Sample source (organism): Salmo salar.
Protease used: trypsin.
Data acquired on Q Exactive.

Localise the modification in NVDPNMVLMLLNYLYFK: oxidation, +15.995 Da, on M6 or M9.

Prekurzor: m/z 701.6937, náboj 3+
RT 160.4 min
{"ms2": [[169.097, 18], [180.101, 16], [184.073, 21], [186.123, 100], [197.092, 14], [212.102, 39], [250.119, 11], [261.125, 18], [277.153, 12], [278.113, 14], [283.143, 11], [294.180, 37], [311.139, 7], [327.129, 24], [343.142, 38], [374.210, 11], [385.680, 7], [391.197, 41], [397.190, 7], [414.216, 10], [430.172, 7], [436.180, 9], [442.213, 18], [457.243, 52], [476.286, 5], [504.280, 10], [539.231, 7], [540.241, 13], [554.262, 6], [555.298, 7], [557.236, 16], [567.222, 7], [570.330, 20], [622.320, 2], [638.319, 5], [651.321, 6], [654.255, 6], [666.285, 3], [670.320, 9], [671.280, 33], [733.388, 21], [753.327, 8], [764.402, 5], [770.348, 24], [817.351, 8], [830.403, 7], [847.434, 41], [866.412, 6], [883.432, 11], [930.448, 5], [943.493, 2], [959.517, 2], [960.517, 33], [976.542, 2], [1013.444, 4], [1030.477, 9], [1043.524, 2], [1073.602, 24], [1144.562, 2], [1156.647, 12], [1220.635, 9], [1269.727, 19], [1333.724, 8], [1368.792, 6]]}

Site: M9. Peptide: NVDPNMVLM[Oxidation]LLNYLYFK. The modification must be on M9, not on M6, to fit b6 at 671.280, b7 at 770.348 and b8 at 883.432.

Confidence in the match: secure, 99%
Annotated peaks:
| m/z | ion |
|---|---|
| 186.123 | a2 |
| 197.092 | b2-NH3 |
| 212.102 | internal PN |
| 250.119 | internal NY-CO |
| 261.125 | internal LM[Oxidation] |
| 277.153 | y2-NH3 |
| 278.113 | internal NY |
| 283.143 | internal YF-CO |
| 294.180 | y2 |
| 311.139 | internal YF |
| 327.129 | internal DPN |
| 343.142 | internal PNM |
| 374.210 | internal LM[Oxidation]L |
| 391.197 | internal LNY |
| 442.213 | internal PNMV |
| 457.243 | y3 |
| 504.280 | internal LLNY |
| 540.241 | b5 |
| 554.262 | internal NYLY |
| 555.298 | internal PNMVL |
| 570.330 | y4 |
| 654.255 | b6-NH3 |
| 671.280 | b6 |
| 733.388 | y5 |
| 753.327 | b7-NH3 |
| 770.348 | b7 |
| 830.403 | y6-NH3 |
| 847.434 | y6 |
| 866.412 | b8-NH3 |
| 883.432 | b8 |
| 943.493 | y7-NH3 |
| 960.517 | y7 |
| 1013.444 | b9-NH3 |
| 1073.602 | y8 |
| 1220.635 | y9 |
| 1269.727 | y10-CH4SO |
| 1333.724 | y10 |
| 1368.792 | y11-CH4SO |